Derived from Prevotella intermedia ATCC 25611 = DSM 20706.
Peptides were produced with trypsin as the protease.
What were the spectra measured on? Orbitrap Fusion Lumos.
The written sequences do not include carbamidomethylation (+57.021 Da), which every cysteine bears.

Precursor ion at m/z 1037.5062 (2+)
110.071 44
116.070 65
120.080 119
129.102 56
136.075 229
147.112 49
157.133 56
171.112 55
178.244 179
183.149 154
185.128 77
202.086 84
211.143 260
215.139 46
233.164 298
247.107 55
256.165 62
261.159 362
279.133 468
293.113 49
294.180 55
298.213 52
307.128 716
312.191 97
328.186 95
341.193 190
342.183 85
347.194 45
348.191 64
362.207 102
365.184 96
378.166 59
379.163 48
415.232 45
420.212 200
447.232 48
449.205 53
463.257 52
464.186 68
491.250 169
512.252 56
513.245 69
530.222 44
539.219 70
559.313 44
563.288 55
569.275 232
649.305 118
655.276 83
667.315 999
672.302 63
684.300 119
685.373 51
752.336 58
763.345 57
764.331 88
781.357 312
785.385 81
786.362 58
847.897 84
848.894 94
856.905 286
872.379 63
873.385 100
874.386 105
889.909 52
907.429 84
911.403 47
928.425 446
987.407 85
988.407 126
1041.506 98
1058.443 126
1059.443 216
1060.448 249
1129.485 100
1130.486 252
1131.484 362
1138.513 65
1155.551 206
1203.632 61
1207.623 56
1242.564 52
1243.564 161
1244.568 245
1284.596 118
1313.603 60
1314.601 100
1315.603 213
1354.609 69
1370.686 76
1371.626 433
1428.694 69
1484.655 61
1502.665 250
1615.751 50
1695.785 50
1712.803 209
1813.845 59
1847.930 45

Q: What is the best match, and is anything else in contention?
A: FLTPLMSENIFNPGGDHGK
Est. probability: 0.99
Could also be: none

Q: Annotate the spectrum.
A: 110.071 -> H immonium; 120.080 -> F immonium; 129.102 -> y1-H2O+; 147.112 -> y1+; 183.149 -> PL-CO internal; 211.143 -> PL internal; 215.139 -> LT internal; 233.164 -> a2+; 261.159 -> b2+; 294.180 -> LTP-H2O internal; 312.191 -> LTP internal; 341.193 -> y3+; 342.183 -> PLM internal; 362.207 -> b3+; 464.186 -> PGGDH internal; 512.252 -> y10-H2O++; 513.245 -> y5+; 569.275 -> y11-H2O++; 649.305 -> y7-H2O+; 667.315 -> y7+; 672.302 -> PLMSEN internal; 685.373 -> b6-H2O+; 763.345 -> y8-H2O+; 764.331 -> y8-NH3+; 781.357 -> y8+; 847.897 -> y16-H2O++; 856.905 -> y16++; 907.429 -> y17++; 911.403 -> y9-NH3+; 928.425 -> y9+; 1041.506 -> y10+; 1155.551 -> y11+; 1284.596 -> y12+; 1354.609 -> y13-NH3+; 1371.626 -> y13+; 1484.655 -> y14-H2O+; 1502.665 -> y14+; 1615.751 -> y15+; 1695.785 -> y16-NH3+; 1712.803 -> y16+; 1813.845 -> y17+

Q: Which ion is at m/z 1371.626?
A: The ion y13+ gives the peak at m/z 1371.626; it corresponds to the last 13 residues (SENIFNPGGDHGK), charge 1+.